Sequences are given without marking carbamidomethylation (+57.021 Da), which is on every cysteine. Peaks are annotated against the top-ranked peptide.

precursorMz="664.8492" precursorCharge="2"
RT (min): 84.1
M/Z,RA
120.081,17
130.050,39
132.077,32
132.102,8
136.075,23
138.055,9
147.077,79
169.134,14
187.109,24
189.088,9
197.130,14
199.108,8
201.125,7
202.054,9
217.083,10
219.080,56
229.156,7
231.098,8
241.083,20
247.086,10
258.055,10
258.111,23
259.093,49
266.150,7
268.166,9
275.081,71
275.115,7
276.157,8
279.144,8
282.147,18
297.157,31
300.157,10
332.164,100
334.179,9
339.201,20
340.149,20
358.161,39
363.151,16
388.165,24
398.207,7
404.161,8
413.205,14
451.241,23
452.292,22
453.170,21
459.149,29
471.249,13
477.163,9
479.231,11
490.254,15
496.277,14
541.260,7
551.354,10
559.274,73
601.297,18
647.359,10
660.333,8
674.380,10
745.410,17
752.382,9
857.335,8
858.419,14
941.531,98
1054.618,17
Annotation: 276.157 (y2 +EK), 490.254 (y4 +VD), 674.380 (y6 +AI), 745.410 (y7 +A), 941.531 (y9 +PV), 1054.618 (y10 +L), 275.081 (b2 +NC), 388.165 (b3 +L), 258.055 (b2-NH3), 247.086 (a2), 268.166 (int. PVA), 339.201 (int. PVAA), 452.292 (int. PVAAI), 551.354 (int. PVAAIV)
Peptide: NCLPVAAIVDEK
Assignment confidence: confident, 99%
Mods: only the fixed ones
Molecular formula: C57H97N15O19S
Mass error: +2.5 ppm
Bond coverage: 6 of 11
Precursor neutral mass: 1327.684 Da
Cleavage: one end was not made by the enzyme
Order not fixed by the main ion series: N1-C2, P4-V5, A7-I8, V9-D10, E11-K12

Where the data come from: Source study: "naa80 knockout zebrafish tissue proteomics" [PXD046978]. Derived from Danio rerio. Tissue lysis in NP-40 buffer, reduction/alkylation, protein aggregation capture on magnetic beads, trypsin/LysC digestion, C18 desalting; nanoLC 50 cm C18, 195 min gradient, Orbitrap Exploris 480 DDA Top15 HCD. The sample: material: gut; genotype: wild type. The peptides come from proteins digested with trypsin. Spectra from Orbitrap Exploris 480, fragmentation method HCD.